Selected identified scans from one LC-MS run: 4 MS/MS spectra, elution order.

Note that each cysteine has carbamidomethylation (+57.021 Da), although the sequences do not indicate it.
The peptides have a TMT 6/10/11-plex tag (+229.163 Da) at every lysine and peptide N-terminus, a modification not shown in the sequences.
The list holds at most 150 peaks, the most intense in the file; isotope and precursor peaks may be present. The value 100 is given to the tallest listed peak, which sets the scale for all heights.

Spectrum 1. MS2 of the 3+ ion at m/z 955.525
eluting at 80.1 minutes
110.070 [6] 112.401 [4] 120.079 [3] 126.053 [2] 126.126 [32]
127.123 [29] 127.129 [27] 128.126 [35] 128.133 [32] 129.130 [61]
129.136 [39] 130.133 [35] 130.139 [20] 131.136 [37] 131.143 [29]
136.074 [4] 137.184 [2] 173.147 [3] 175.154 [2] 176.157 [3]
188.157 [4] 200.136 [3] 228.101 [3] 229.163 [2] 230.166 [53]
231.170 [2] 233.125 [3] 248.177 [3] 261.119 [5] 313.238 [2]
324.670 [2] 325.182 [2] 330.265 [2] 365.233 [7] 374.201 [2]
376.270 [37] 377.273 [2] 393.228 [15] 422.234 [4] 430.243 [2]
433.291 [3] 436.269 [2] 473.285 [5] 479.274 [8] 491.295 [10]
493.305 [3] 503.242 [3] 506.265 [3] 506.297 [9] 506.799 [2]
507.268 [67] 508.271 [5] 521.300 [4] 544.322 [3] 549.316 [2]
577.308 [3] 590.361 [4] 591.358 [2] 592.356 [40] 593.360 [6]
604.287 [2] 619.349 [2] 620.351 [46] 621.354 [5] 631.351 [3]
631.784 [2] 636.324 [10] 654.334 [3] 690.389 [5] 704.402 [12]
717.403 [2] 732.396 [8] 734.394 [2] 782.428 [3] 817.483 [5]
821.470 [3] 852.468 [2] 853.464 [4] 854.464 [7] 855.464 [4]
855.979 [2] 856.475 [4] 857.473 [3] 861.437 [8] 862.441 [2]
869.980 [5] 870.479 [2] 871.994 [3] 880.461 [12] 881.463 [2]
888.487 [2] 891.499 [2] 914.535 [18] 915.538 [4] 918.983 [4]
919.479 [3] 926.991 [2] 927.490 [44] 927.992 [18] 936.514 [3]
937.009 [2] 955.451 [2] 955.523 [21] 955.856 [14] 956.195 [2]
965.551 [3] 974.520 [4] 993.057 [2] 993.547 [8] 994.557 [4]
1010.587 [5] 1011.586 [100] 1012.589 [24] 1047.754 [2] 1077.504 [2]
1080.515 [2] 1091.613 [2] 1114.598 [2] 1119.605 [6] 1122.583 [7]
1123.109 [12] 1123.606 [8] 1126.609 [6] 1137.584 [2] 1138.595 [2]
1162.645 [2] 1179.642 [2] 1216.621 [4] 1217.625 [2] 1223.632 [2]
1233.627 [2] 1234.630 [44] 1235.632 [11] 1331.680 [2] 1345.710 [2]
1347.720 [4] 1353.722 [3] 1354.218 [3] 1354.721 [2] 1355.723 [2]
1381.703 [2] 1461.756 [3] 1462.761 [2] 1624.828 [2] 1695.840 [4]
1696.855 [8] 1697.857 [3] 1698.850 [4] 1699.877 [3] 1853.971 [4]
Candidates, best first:
#1 YNIPYIETSAKDPPLNVDK: 0.99
Ion assignments:
- y1 +K, 376.27
- y2 +D, 491.30
- y3 +V, 590.36
- y4 +N, 704.40
- y5 +L, 817.48
- y6 +P, 914.54
- y7 +P, 1011.59
- y7++, 506.30
- y8 +D, 1126.61
- y11++ +SAK, 821.47
- y12++ +T, 871.99
- y13++ +E, 936.51
- y14++ +I, 993.06
- y16++ +PY, 1123.11
- y17++ +I, 1179.64
- b1 +Y, 393.23
- b2 +N, 507.27
- b3 +I, 620.35
- b4 +P, 717.40
- b5 +Y, 880.46
- b6 +I, 993.55
- b7 +E, 1122.58
- b8 +T, 1223.63
- b10 +SA, 1381.70
- b11++ +K, 869.98
- b12 +D, 1853.97
- b12++, 927.49
- y2-H2O, 473.29
- b12-NH3++, 918.98
- a1, 365.23
- a2, 479.27
- a3, 592.36
- a5, 852.47
- a6, 965.55
- parent+++, 955.52
- internal PY-CO, 233.13
- internal PY, 261.12
- internal NIP, 325.18
- internal IPY, 374.20
- internal PPLN, 422.23
- internal PYIE, 503.24
- internal PPLNV, 521.30
- internal AKD, 544.32
- internal PYIET, 604.29
- internal SAKD, 631.35
- internal PPLNVD, 636.32
- immonium Y, 136.07
- cleaved tag, 230.17
- reporter ion, 126.13
- reporter ion, 127.12
- reporter ion, 127.13
- reporter ion, 128.13
- reporter ion, 128.13
- reporter ion, 129.13
- reporter ion, 129.14
- reporter ion, 130.13
- reporter ion, 130.14
- reporter ion, 131.14
- reporter ion, 131.14
- cleaved tag 13C, 231.17
- y1 13C, 377.27
- y7++ 13C, 506.80
- b2 13C, 508.27
- a3 13C, 593.36
- b3 13C, 621.35
- b11++ 13C, 870.48
- b5 13C, 881.46
- y6 13C, 915.54
- b12-NH3++ 13C, 919.48
- b12++ 13C, 927.99
- y13++ 13C, 937.01
- parent+++ 13C, 955.86
- parent+++ 13C2, 956.20
- b6 13C, 994.56
- y7 13C, 1012.59
- y16++ 13C, 1123.61

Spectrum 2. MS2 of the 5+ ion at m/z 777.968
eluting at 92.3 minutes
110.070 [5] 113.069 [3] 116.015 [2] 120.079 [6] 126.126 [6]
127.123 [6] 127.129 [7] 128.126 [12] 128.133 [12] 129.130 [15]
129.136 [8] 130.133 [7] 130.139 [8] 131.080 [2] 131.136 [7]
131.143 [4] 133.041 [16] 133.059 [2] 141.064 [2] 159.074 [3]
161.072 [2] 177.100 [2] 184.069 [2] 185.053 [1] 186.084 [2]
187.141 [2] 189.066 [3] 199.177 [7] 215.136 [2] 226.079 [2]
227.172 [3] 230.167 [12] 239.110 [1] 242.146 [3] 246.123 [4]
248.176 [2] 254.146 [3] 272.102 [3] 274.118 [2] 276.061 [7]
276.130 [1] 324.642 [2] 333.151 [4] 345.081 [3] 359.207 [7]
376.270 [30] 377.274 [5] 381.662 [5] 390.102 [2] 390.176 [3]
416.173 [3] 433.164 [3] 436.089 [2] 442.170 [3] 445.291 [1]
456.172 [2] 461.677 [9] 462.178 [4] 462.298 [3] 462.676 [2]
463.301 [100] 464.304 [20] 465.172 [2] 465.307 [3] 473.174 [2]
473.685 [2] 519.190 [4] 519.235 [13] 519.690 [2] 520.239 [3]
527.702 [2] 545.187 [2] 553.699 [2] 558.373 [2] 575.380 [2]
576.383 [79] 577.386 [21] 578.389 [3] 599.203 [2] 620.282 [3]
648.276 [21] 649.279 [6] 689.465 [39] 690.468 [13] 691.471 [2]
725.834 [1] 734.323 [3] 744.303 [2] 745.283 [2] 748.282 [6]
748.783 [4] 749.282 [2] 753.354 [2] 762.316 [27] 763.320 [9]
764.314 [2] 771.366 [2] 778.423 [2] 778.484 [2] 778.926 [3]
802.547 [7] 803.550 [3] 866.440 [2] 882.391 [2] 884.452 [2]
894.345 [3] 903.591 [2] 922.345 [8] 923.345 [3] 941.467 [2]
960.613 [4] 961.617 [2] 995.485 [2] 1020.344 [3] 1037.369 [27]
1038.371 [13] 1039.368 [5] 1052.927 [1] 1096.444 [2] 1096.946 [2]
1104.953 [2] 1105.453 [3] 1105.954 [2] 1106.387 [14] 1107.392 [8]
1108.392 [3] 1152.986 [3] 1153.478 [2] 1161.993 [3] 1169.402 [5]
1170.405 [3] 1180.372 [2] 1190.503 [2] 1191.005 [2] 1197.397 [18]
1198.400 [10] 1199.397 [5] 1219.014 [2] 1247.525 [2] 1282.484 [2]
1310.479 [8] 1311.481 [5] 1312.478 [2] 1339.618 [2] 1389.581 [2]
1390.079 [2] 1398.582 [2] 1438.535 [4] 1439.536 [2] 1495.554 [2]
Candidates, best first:
#1 ECENCDCLQGFQLTHSLGGGTGSGMGTLLISK: 0.99
Ion assignments:
- y1 +K, 376.27
- y2 +S, 463.30
- y3 +I, 576.38
- y4 +L, 689.47
- y5 +L, 802.55
- y6 +T, 903.59
- y7 +G, 960.61
- b1 +E, 359.21
- b2 +C, 519.24
- b3 +E, 648.28
- b4 +N, 762.32
- b5 +C, 922.35
- b6 +D, 1037.37
- b7 +C, 1197.40
- b8 +L, 1310.48
- b9 +Q, 1438.54
- b10 +G, 1495.55
- b16++, 1104.95
- y2-H2O, 445.29
- y3-H2O, 558.37
- b4-H2O, 744.30
- b6-NH3, 1020.34
- b7-NH3, 1180.37
- b15-NH3++, 1052.93
- b16-NH3++, 1096.44
- b17-NH3++, 1152.99
- b24-NH3++, 1389.58
- a3, 620.28
- a4, 734.32
- a5, 894.35
- a7, 1169.40
- a8, 1282.48
- internal GT-CO, 131.08
- internal GT-H2O, 141.06
- internal GT, 159.07
- internal GM-CO, 161.07
- internal QG, 186.08
- internal LT-CO, 187.14
- internal GM, 189.07
- internal LL-CO, 199.18
- internal LT, 215.14
- internal LL, 227.17
- internal TH, 239.11
- internal LQ, 242.15
- internal CL-CO, 246.12
- internal CL, 274.12
- internal CD, 276.06
- internal FQ, 276.13
- internal QGF, 333.15
- internal NCD, 390.10
- internal CDC, 436.09
- immonium H, 110.07
- immonium F, 120.08
- immonium C(cam), 133.04
- cleaved tag, 230.17
- reporter ion, 126.13
- reporter ion, 127.12
- reporter ion, 127.13
- reporter ion, 128.13
- reporter ion, 128.13
- reporter ion, 129.13
- reporter ion, 129.14
- reporter ion, 130.13
- reporter ion, 130.14
- reporter ion, 131.14
- reporter ion, 131.14
- y1 13C, 377.27
- y2 13C, 464.30
- y2 13C2, 465.31
- b2 13C, 520.24
- y3 13C, 577.39
- y3 13C2, 578.39
- b3 13C, 649.28
- y4 13C, 690.47
- y4 13C2, 691.47
- b4 13C, 763.32
- y5 13C, 803.55
- b5 13C, 923.35
- y7 13C, 961.62
- b6 13C, 1038.37
- b6 13C2, 1039.37
- b16-NH3++ 13C, 1096.95
- b16++ 13C, 1105.45
- b16++ 13C2, 1105.95
- b17-NH3++ 13C, 1153.48
- a7 13C, 1170.41
- b7 13C, 1198.40
- b7 13C2, 1199.40
- b8 13C, 1311.48
- b8 13C2, 1312.48
- b24-NH3++ 13C, 1390.08
- b9 13C, 1439.54

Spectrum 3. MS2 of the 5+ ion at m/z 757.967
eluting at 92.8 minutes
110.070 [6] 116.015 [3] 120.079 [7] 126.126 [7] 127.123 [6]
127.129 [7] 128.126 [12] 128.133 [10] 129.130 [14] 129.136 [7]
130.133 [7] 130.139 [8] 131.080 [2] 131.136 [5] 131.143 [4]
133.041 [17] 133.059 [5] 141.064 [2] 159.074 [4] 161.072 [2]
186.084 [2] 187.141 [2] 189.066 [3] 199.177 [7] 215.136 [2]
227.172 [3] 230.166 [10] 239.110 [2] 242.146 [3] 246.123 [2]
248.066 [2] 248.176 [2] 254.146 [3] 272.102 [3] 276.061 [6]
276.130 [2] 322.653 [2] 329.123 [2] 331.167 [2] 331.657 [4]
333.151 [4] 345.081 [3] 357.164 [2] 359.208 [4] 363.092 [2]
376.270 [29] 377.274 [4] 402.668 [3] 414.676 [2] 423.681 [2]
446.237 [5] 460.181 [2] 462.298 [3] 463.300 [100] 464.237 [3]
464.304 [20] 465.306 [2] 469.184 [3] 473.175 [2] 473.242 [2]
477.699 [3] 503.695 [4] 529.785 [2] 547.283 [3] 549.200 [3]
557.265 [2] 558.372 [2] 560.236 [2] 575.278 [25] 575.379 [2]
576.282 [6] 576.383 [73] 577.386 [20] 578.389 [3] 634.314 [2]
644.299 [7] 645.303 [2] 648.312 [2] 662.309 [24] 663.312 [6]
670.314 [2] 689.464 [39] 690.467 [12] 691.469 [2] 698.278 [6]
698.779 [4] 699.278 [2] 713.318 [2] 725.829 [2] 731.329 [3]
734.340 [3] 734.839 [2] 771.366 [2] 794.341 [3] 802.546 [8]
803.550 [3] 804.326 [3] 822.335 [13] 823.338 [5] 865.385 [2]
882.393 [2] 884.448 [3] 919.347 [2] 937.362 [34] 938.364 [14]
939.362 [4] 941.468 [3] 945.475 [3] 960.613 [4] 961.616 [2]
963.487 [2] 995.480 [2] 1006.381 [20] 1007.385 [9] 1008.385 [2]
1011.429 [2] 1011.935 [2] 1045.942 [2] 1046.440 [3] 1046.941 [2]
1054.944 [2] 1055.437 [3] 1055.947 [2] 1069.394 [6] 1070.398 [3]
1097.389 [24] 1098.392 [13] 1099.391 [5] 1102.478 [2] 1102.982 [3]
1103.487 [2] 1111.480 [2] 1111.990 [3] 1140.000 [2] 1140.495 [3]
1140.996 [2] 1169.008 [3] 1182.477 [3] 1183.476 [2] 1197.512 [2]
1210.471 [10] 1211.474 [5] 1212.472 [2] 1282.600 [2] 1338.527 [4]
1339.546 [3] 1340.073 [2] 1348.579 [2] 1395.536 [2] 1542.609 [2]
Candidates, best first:
#1 ESESCDCLQGFQLTHSLGGGTGSGMGTLLISK: 0.99
Ion assignments:
- y1 +K, 376.27
- y2 +S, 463.30
- y3 +I, 576.38
- y4 +L, 689.46
- y5 +L, 802.55
- y7 +GT, 960.61
- b1 +E, 359.21
- b2 +S, 446.24
- b3 +E, 575.28
- b4 +S, 662.31
- b5 +C, 822.34
- b6 +D, 937.36
- b7 +C, 1097.39
- b8 +L, 1210.47
- b9 +Q, 1338.53
- b10 +G, 1395.54
- b11 +F, 1542.61
- b15++, 1011.43
- b16++ +S, 1054.94
- b17++ +L, 1111.48
- b18++ +G, 1140.00
- y3-H2O, 558.37
- b3-H2O, 557.27
- b4-H2O, 644.30
- b5-H2O, 804.33
- b6-H2O, 919.35
- b16-H2O++, 1045.94
- b17-H2O++, 1102.48
- a3, 547.28
- a4, 634.31
- a5, 794.34
- a7, 1069.39
- a8, 1182.48
- internal GT-CO, 131.08
- internal GT-H2O, 141.06
- internal GT, 159.07
- internal GM-CO, 161.07
- internal QG, 186.08
- internal LT-CO, 187.14
- internal GM, 189.07
- internal LL-CO, 199.18
- internal LT, 215.14
- internal LL, 227.17
- internal TH, 239.11
- internal LQ, 242.15
- internal SC, 248.07
- internal CD, 276.06
- internal FQ, 276.13
- internal QGF, 333.15
- internal SCD-H2O, 345.08
- internal SCD, 363.09
- immonium H, 110.07
- immonium F, 120.08
- immonium C(cam), 133.04
- cleaved tag, 230.17
- reporter ion, 126.13
- reporter ion, 127.12
- reporter ion, 127.13
- reporter ion, 128.13
- reporter ion, 128.13
- reporter ion, 129.13
- reporter ion, 129.14
- reporter ion, 130.13
- reporter ion, 130.14
- reporter ion, 131.14
- reporter ion, 131.14
- y1 13C, 377.27
- y2 13C, 464.30
- y2 13C2, 465.31
- b3 13C, 576.28
- y3 13C, 577.39
- y3 13C2, 578.39
- b4-H2O 13C, 645.30
- b4 13C, 663.31
- y4 13C, 690.47
- y4 13C2, 691.47
- y5 13C, 803.55
- b5 13C, 823.34
- b6 13C, 938.36
- b6 13C2, 939.36
- y7 13C, 961.62
- b15++ 13C, 1011.94
- b16-H2O++ 13C, 1046.44
- b16-H2O++ 13C2, 1046.94
- b16++ 13C, 1055.44
- b16++ 13C2, 1055.95
- a7 13C, 1070.40
- b7 13C, 1098.39
- b7 13C2, 1099.39
- b17-H2O++ 13C, 1102.98
- b17-H2O++ 13C2, 1103.49
- b17++ 13C, 1111.99
- b18++ 13C, 1140.50
- b18++ 13C2, 1141.00
- a8 13C, 1183.48
- b8 13C, 1211.47
- b8 13C2, 1212.47

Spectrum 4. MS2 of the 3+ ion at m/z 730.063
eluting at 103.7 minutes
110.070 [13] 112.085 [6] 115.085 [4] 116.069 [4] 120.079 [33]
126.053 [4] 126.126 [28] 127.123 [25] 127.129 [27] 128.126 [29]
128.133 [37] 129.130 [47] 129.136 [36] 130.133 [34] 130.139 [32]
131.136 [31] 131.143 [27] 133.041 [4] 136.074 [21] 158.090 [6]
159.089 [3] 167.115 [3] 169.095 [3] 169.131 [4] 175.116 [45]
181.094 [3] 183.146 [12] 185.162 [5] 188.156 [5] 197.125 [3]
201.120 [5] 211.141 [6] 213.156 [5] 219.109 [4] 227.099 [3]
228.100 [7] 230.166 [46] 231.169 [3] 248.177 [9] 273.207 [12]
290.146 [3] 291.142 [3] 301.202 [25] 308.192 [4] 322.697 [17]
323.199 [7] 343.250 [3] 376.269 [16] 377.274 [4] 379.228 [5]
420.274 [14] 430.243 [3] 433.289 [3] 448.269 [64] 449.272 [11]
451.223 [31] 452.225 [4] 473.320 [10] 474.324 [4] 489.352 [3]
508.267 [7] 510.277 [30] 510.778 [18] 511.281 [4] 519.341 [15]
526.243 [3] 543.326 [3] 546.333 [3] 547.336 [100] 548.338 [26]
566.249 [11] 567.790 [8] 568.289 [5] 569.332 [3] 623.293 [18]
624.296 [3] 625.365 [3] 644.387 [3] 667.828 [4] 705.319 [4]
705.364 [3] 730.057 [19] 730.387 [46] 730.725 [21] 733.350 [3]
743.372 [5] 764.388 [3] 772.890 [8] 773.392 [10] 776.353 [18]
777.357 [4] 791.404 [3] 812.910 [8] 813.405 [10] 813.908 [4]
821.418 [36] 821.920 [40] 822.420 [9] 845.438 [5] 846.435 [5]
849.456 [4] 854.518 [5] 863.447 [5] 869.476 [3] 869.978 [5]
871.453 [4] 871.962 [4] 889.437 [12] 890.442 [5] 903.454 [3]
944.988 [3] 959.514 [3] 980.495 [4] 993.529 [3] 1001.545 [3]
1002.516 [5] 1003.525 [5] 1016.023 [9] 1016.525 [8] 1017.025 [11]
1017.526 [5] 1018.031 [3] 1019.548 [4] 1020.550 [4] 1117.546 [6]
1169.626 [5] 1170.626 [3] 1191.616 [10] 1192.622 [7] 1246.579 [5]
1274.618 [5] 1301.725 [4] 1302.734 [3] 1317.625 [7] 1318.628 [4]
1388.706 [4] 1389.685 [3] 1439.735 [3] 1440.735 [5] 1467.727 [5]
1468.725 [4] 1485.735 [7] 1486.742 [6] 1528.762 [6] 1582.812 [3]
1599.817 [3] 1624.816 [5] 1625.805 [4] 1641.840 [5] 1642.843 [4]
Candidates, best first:
#1 AFVPPLAEDLLARDFER: 0.99
Ion assignments:
- y1 +R, 175.12
- y3 +FE, 451.22
- y4 +D, 566.25
- y8, 1019.55
- y8++, 510.28
- y9++ +D, 567.79
- y11++ +AE, 667.83
- y13++ +PL, 772.89
- y14 +P, 1641.84
- y14++, 821.42
- b1 +A, 301.20
- b2 +F, 448.27
- b3 +V, 547.34
- b4 +P, 644.39
- b6 +PL, 854.52
- b9 +AED, 1169.63
- b14++, 869.48
- y1-NH3, 158.09
- y5-NH3, 705.32
- y6-NH3, 776.35
- y7-NH3, 889.44
- y8-H2O, 1001.55
- y8-NH3, 1002.52
- y9-NH3, 1117.55
- y10-NH3, 1246.58
- y11-NH3, 1317.63
- y13-NH3++, 764.39
- y14-NH3, 1624.82
- y14-NH3++, 812.91
- a1, 273.21
- a2, 420.27
- a3, 519.34
- parent+++, 730.06
- internal VP-CO, 169.13
- internal PL-CO, 183.15
- internal VP, 197.13
- internal PL, 211.14
- internal PPL, 308.19
- internal PPLA, 379.23
- internal PPLAE, 508.27
- internal PLAED, 526.24
- internal PPLAED, 623.29
- immonium R-NH3, 112.09
- immonium F, 120.08
- cleaved tag, 230.17
- reporter ion, 126.13
- reporter ion, 127.12
- reporter ion, 127.13
- reporter ion, 128.13
- reporter ion, 128.13
- reporter ion, 129.13
- reporter ion, 129.14
- reporter ion, 130.13
- reporter ion, 130.14
- reporter ion, 131.14
- reporter ion, 131.14
- cleaved tag 13C, 231.17
- b2 13C, 449.27
- y3 13C, 452.23
- y8++ 13C, 510.78
- y8++ 13C2, 511.28
- b3 13C, 548.34
- y9++ 13C, 568.29
- internal PPLAED 13C, 624.30
- parent+++ 13C, 730.39
- parent+++ 13C2, 730.73
- y13++ 13C, 773.39
- y6-NH3 13C, 777.36
- y14-NH3++ 13C, 813.41
- y14-NH3++ 13C2, 813.91
- y14++ 13C, 821.92
- y14++ 13C2, 822.42
- b14++ 13C, 869.98
- y7-NH3 13C, 890.44
- y8-NH3 13C, 1003.53
- y8 13C, 1020.55
- b9 13C, 1170.63
- y11-NH3 13C, 1318.63
- y14 13C, 1642.84

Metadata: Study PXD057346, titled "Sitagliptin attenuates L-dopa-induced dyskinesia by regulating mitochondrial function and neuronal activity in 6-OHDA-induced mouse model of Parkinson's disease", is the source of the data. The sample material stems from Mus musculus. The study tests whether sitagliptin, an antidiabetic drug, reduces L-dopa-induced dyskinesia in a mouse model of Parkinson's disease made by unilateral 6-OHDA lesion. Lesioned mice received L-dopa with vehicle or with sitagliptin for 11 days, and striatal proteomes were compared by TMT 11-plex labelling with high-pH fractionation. Sample conditions: run type: fraction series; material: striatum; mixed conditions: vehicle + L-dopa and sitagliptin + L-dopa; fraction: fraction 07. The proteins underwent trypsin digestion. Acquired on Orbitrap Exploris 240 with HCD.